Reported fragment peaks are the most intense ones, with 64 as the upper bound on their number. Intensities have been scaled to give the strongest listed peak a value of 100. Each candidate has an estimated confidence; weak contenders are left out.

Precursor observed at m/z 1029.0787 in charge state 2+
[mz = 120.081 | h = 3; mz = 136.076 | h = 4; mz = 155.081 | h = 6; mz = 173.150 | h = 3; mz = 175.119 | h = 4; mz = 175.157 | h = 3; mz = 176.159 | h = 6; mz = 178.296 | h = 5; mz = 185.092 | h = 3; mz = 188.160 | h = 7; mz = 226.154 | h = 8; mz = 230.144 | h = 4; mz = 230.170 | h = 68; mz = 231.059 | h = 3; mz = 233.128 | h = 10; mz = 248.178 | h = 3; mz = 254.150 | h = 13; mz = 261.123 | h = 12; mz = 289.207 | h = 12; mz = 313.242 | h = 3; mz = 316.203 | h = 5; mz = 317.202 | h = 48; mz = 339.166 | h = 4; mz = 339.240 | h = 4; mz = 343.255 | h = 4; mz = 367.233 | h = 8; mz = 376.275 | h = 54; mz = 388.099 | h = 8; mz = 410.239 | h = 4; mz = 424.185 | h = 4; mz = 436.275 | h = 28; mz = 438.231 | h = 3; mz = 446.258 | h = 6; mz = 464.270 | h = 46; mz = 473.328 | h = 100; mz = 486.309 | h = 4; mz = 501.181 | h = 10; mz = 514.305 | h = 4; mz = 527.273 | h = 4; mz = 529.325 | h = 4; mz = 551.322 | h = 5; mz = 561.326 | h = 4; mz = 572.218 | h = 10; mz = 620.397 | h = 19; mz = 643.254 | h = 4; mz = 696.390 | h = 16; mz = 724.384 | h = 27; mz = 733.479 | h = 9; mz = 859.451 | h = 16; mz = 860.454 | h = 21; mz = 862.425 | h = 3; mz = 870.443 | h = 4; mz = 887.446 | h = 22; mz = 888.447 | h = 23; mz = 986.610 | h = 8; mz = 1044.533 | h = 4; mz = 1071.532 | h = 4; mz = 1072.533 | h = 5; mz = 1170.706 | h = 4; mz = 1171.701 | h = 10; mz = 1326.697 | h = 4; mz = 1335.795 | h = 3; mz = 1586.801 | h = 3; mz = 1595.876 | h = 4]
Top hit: [+229.1629]-SFPYYPSPGVLFPK[+229.1629]
Confidence in the match: 0.99
Mods: a TMT 6/10/11-plex tag on the N-terminus and a TMT 6/10/11-plex tag on K14
Elemental formula: C97[13C]8H151N17[15N]2O23
Share of listed intensity explained: 76%
Cleavages seen: 10 of 13
Source protein: Heterochromatin protein 1-binding protein 3 (Hp1bp3, Q3TEA8)
Cleavage: one end was not made by the enzyme
Order not fixed by the main ion series: P6-S7, P8-V10
Labelled peaks:
[mz = 120.081 | h = 3 | ion = immonium F; mz = 136.076 | h = 4 | ion = immonium Y; mz = 155.081 | h = 6 | ion = int. PG; mz = 173.150 | h = 3 | ion = unknown; mz = 175.119 | h = 4 | ion = unknown; mz = 175.157 | h = 3 | ion = unknown; mz = 176.159 | h = 6 | ion = unknown; mz = 178.296 | h = 5 | ion = unknown; mz = 185.092 | h = 3 | ion = int. PS; mz = 188.160 | h = 7 | ion = unknown; mz = 226.154 | h = 8 | ion = unknown; mz = 230.144 | h = 4 | ion = unknown; mz = 230.170 | h = 68 | ion = intact tag; mz = 231.059 | h = 3 | ion = unknown; mz = 233.128 | h = 10 | ion = int. PY-CO; mz = 248.178 | h = 3 | ion = unknown; mz = 254.150 | h = 13 | ion = int. PGV; mz = 261.123 | h = 12 | ion = int. PY; mz = 289.207 | h = 12 | ion = a1; mz = 313.242 | h = 3 | ion = unknown; mz = 316.203 | h = 5 | ion = unknown; mz = 317.202 | h = 48 | ion = b1; mz = 339.166 | h = 4 | ion = int. PSPG; mz = 339.240 | h = 4 | ion = unknown; mz = 343.255 | h = 4 | ion = unknown; mz = 367.233 | h = 8 | ion = int. PGVL; mz = 376.275 | h = 54 | ion = y1; mz = 388.099 | h = 8 | ion = unknown; mz = 410.239 | h = 4 | ion = unknown; mz = 424.185 | h = 4 | ion = int. PYY; mz = 436.275 | h = 28 | ion = a2; mz = 438.231 | h = 3 | ion = int. PSPGV; mz = 446.258 | h = 6 | ion = b2-H2O; mz = 464.270 | h = 46 | ion = b2; mz = 473.328 | h = 100 | ion = y2; mz = 486.309 | h = 4 | ion = unknown; mz = 501.181 | h = 10 | ion = unknown; mz = 514.305 | h = 4 | ion = int. PGVLF; mz = 527.273 | h = 4 | ion = unknown; mz = 529.325 | h = 4 | ion = unknown; mz = 551.322 | h = 5 | ion = unknown; mz = 561.326 | h = 4 | ion = b3; mz = 572.218 | h = 10 | ion = unknown; mz = 620.397 | h = 19 | ion = y3; mz = 643.254 | h = 4 | ion = unknown; mz = 696.390 | h = 16 | ion = a4; mz = 724.384 | h = 27 | ion = b4; mz = 733.479 | h = 9 | ion = y4; mz = 859.451 | h = 16 | ion = a5; mz = 860.454 | h = 21 | ion = unknown; mz = 862.425 | h = 3 | ion = unknown; mz = 870.443 | h = 4 | ion = unknown; mz = 887.446 | h = 22 | ion = b5; mz = 888.447 | h = 23 | ion = b5 iso1; mz = 986.610 | h = 8 | ion = unknown; mz = 1044.533 | h = 4 | ion = unknown; mz = 1071.532 | h = 4 | ion = b7; mz = 1072.533 | h = 5 | ion = unknown; mz = 1170.706 | h = 4 | ion = y9; mz = 1171.701 | h = 10 | ion = unknown; mz = 1326.697 | h = 4 | ion = unknown; mz = 1335.795 | h = 3 | ion = unknown; mz = 1586.801 | h = 3 | ion = unknown; mz = 1595.876 | h = 4 | ion = unknown]

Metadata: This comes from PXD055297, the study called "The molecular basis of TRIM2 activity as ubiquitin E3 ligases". The study covers Homo sapiens and Mus musculus. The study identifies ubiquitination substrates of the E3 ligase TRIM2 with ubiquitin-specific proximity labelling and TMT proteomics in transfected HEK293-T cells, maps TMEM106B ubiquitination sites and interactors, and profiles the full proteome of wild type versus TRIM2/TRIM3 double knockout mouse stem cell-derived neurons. The sample: method: TMT isobaric labelling, high pH reversed-phase fractionation, nanoLC-MS/MS DDA; fraction: fraction 7. Enzyme used for proteolysis: trypsin. Method used for fragmentation: HCD.